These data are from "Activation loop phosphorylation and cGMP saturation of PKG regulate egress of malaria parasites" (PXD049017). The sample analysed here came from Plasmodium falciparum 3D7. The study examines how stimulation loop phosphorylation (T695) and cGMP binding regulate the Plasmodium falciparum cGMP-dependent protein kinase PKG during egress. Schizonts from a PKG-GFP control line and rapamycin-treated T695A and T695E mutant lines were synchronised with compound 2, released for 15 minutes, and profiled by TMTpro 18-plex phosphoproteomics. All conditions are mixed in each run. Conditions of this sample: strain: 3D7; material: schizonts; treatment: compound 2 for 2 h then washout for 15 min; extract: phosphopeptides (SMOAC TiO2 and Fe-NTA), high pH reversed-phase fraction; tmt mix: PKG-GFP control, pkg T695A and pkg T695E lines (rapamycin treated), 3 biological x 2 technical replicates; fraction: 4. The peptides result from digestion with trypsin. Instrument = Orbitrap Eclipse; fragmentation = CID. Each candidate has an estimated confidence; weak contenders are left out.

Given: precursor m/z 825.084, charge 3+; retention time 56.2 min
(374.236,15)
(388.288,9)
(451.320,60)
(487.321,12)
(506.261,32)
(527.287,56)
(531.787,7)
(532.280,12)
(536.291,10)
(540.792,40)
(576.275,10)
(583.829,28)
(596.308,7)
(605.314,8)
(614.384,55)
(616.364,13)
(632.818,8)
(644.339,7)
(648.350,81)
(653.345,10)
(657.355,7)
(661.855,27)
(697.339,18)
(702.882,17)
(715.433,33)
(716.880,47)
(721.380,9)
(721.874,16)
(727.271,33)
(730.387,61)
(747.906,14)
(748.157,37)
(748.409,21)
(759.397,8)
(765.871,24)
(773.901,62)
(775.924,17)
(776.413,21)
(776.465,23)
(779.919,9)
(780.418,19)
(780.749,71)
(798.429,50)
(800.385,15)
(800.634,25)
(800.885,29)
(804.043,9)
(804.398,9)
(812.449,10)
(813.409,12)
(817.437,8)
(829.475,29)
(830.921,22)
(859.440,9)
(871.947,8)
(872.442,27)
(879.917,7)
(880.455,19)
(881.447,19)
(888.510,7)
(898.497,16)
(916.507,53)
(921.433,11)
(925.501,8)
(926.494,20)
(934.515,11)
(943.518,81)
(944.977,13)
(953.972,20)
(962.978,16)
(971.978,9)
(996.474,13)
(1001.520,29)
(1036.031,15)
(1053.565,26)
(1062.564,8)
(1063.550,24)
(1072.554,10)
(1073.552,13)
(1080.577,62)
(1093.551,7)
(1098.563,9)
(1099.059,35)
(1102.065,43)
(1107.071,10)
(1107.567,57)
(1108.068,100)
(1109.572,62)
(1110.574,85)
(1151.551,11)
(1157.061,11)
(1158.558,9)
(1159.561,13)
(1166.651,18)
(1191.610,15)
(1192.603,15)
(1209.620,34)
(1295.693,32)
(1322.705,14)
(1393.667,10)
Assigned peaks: 451.320 = y1 +K[+304.2071], 614.384 = y2 +Y, 715.433 = y3 +T, 829.475 = y4 +N, 943.518 = y5 +N, 1080.577 = y6 +H, 540.792 = y6^2, 1209.620 = y7 +E, 605.314 = y7^2, 1322.705 = y8 +L, 661.855 = y8^2, 730.387 = y9^2 +H, 779.919 = y10^2 +V, 880.455 = y12^2 +NS, 944.977 = y13^2 +E, 1001.520 = y14^2 +I, 1151.551 = b7, 576.275 = b7^2, 632.818 = b8^2 +L, 1393.667 = b9 +E, 697.339 = b9^2, 765.871 = b10^2 +H, 879.917 = b12^2 +NN, 812.449 = y4-NH3, 925.501 = y5-H2O, 926.494 = y5-NH3, 1062.564 = y6-H2O, 1063.550 = y6-NH3, 531.787 = y6-H2O^2, 532.280 = y6-NH3^2, 1191.610 = y7-H2O, 1192.603 = y7-NH3, 596.308 = y7-H2O^2, 653.345 = y8-NH3^2, 721.380 = y9-H2O^2, 721.874 = y9-NH3^2, 871.947 = y12-NH3^2, 487.321 = b2-H3PO4, 616.364 = b3-H3PO4, 817.437 = b5-H3PO4, 916.507 = b6-H3PO4, 996.474 = b6-H2O, 1053.565 = b7-H3PO4, 527.287 = b7-H3PO4^2, 1166.651 = b8-H3PO4, 583.829 = b8-H3PO4^2, 1295.693 = b9-H3PO4, 648.350 = b9-H3PO4^2, 716.880 = b10-H3PO4^2, 773.901 = b11-H3PO4^2, 830.921 = b12-H3PO4^2, 881.447 = b13-H3PO4^2, 921.433 = b13-H2O^2, 962.978 = b14-H3PO4^2
Candidates, best first:
#1 [+304.2071]-S[+79.9663]IENSVHLEHNNTYK[+304.2071] - firm, 99%
Modified residues: a TMTpro tag on the N-terminus, phosphorylation on S1 and a TMTpro tag on K15 | Formula: C92[13C]14H168N25[15N]4O36P | Explained intensity: 56% | Cleavages seen: 13 of 14 | Protein: Basal complex protein BCP1 (PF3D7_1436200, Q8ILA2) | Location: 53-67 | Species: Plasmodium falciparum | Measured neutral mass: 2472.230 Da | Order taken from the database: N4-S5